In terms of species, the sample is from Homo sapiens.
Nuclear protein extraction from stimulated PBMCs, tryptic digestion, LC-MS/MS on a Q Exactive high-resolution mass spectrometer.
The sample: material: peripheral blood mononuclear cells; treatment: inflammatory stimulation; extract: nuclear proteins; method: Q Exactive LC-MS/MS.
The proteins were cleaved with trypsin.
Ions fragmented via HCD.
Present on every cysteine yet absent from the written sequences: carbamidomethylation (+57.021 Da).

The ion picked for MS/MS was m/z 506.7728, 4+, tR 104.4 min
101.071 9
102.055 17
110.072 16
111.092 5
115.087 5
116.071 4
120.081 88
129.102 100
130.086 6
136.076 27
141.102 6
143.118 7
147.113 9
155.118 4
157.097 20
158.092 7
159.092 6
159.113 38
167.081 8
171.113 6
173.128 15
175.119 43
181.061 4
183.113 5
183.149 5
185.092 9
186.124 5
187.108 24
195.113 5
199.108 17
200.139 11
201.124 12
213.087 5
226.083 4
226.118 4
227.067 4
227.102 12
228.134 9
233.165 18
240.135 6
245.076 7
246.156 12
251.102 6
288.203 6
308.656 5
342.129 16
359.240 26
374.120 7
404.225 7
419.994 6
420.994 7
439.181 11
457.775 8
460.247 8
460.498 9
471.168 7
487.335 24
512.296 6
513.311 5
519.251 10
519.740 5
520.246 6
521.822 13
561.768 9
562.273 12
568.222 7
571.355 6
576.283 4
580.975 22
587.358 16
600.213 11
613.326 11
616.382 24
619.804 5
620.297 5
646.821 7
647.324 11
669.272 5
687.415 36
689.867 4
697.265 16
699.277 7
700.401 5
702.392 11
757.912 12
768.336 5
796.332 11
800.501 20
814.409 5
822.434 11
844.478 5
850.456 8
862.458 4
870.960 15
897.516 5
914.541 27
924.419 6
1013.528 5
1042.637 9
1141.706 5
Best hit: VSPPEDEEVKNLAEKLAR (confidence 0.99)
Molecular formula: C87H146N24O31
Monoisotopic mass: 2023.0586 Da
Precursor mass error: +1.7 ppm
Bond coverage: 15 of 17
From protein: SURP and G-patch domain-containing protein 1 (SUGP1, Q8IWZ8)
Location: 255-272
Protein's organism: Homo sapiens
Residues the ladder does not order: V1-S2
Peak identities: y1 175.119, a2 159.113, y6 687.415, y8 914.541, y3 359.240, b2 187.108, y4 487.335, y5 616.382, y15+++ 580.975, y7 800.501, E immonium 102.055, internal PPEDEE 697.265, internal PED 342.129, y15++ 870.960, y9++ 521.822, y2 246.156, y13++ 757.912, internal PEDEE 600.213, internal PPED 439.181, y16+++ 613.326, y14++ 822.434, y16++++ isotope 460.498, y9 1042.637, y16++++ 460.247, y8++ 457.775, internal PPEDE 568.222, internal EDE 374.120, y1-NH3 158.092, y10++ 571.355, y9-NH3++ 513.311, y12++ 700.401, y10 1141.706, y8-NH3 897.516